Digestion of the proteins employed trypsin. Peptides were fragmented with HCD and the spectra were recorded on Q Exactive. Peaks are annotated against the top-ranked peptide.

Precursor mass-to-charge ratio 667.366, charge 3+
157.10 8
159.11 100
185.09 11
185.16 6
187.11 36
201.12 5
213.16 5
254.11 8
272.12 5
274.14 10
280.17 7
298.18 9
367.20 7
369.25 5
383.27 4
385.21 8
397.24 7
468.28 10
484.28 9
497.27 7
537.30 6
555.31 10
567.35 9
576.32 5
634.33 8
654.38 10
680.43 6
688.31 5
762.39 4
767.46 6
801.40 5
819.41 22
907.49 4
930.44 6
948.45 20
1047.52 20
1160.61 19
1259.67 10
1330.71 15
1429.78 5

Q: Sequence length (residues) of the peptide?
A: 20 residues long.

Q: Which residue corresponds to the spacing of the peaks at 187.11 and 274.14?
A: The observed gap, 87.03, agrees with the residue mass of serine (S), 87.03.

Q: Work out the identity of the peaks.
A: 497.27 y4, 634.33 y5 +H, 762.39 y7 +GA, 819.41 y8 +G, 948.45 y9 +E, 1047.52 y10 +V, 1160.61 y11 +L, 1259.67 y12 +V, 1330.71 y13 +A, 1429.78 y14 +V, 576.32 y17+++ +PSL, 907.49 y18++ +S, 187.11 b2 +SV, 274.14 b3 +S, 801.40 y8-H2O, 930.44 y9-H2O, 159.11 a2, 157.10 int SP-CO, 185.09 int SP, 185.16 int LV-CO, 201.12 int SL, 213.16 int LV, 254.11 int SPS-H2O, 272.12 int SPS, 280.17 int PSL-H2O, 298.18 int PSL, 383.27 int LVAV, 385.21 int SPSL, 397.24 int PSLV, 468.28 int PSLVA, 567.35 int PSLVAV

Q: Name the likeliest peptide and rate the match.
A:
- SVSPSLVAVLVEGGAHHLDL (confidence 99%)